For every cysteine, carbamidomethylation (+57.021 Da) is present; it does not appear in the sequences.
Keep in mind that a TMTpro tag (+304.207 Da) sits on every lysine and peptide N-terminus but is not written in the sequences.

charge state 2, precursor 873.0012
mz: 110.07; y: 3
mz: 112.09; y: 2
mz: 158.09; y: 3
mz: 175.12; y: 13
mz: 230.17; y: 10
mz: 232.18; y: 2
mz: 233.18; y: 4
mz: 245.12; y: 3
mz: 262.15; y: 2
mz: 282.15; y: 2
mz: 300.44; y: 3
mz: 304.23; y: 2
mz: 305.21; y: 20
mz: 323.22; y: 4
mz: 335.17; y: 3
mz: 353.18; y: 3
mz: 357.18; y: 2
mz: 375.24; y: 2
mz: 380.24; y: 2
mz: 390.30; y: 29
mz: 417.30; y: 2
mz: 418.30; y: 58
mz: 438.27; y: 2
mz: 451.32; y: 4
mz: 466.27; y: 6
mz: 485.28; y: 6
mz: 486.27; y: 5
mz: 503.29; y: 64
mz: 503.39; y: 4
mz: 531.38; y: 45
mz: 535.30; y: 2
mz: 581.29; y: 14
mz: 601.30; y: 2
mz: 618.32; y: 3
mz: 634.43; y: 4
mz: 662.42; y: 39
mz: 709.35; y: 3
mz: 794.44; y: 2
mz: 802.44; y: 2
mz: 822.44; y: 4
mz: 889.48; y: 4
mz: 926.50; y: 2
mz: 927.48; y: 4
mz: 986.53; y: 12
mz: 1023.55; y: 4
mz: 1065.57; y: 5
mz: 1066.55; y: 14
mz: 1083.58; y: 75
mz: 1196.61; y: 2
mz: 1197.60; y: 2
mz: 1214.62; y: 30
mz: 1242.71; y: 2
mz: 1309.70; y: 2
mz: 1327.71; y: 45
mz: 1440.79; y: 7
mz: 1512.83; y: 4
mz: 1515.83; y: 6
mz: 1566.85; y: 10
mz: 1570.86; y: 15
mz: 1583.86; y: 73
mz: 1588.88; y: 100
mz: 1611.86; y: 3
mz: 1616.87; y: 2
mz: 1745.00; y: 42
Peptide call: IIMPPSALDQLSR
Chance of being right: 0.99
Modified residues: only the fixed ones
Molecular formula: C71[13C]7H134N18[15N]2O22S
Theoretical neutral mass: 1743.9878 Da
Error: +0.0 ppm
Explained intensity: 67%
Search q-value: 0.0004
Protein: Ubiquitin recognition factor in ER-associated degradation protein 1 (UFD1, Q92890)
Position in protein: 46-58
Protein's organism: Homo sapiens
Stretches of unproven order: A7-L8
Peak assignments: 112.09 = imm. R-NH3; 158.09 = y1-NH3; 175.12 = y1; 245.12 = y2-NH3; 262.15 = y2; 282.15 = int. PPS; 305.21 = intact tag; 353.18 = int. PPSA; 357.18 = int. LDQ; 375.24 = y3; 390.30 = a1; 418.30 = b1; 466.27 = int. PPSAL; 485.28 = y4-H2O; 486.27 = y4-NH3; 503.29 = y4; 503.39 = a2; 531.38 = b2; 581.29 = int. PPSALD; 601.30 = y5-NH3; 618.32 = y5; 634.43 = a3; 662.42 = b3; 802.44 = y7; 889.48 = y8; 986.53 = y9; 1065.57 = y10-H2O; 1066.55 = y10-NH3; 1083.58 = y10; 1196.61 = y11-H2O; 1197.60 = y11-NH3; 1214.62 = y11; 1242.71 = b9; 1309.70 = y12-H2O; 1327.71 = y12; 1745.00 = precursor

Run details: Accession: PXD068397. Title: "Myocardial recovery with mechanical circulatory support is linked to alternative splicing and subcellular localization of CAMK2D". Species: Homo sapiens. Proteins were digested with trypsin. The peptides were measured on Q Exactive HF-X. Where isotope peaks gave a fragment's charge, it was converted to its singly charged m/z.